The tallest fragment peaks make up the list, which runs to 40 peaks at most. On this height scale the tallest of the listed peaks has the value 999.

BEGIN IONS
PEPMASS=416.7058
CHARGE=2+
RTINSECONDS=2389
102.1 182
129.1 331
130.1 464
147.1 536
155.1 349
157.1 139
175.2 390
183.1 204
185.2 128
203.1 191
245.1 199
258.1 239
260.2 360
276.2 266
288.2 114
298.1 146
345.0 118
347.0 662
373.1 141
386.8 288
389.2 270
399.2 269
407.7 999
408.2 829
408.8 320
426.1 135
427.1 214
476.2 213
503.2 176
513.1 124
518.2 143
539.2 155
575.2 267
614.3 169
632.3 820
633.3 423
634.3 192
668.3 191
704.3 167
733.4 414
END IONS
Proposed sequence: QADEIEK, 90%
Chemical formula: C34H57N9O15; Calculated monoisotopic mass: 831.3974 Da; Share of listed intensity explained: 39%; Cleavages seen: 6 of 6; Neutral mass: 831.397 Da
Assigned peaks: 407.7 = precursor-H2O(2+), 147.1 = y1, 633.3 = y5, 129.1 = y1-H2O, 389.2 = y3, 276.2 = y2, 258.1 = y2-H2O, 427.1 = b4-NH3, 183.1 = b2-NH3, 634.3 = y5 13C, 668.3 = b6-H2O, 704.3 = y6, 539.2 = b5-H2O, 298.1 = b3-NH3, 518.2 = y4, 426.1 = b4-H2O

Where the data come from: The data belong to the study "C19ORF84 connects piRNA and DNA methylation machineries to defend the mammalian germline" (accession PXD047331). The sample was obtained from Mus musculus. Enzymatic digestion was performed using trypsin. Run on Orbitrap Fusion Lumos, fragmented with HCD. Fragment tolerance: 0.5 m/z.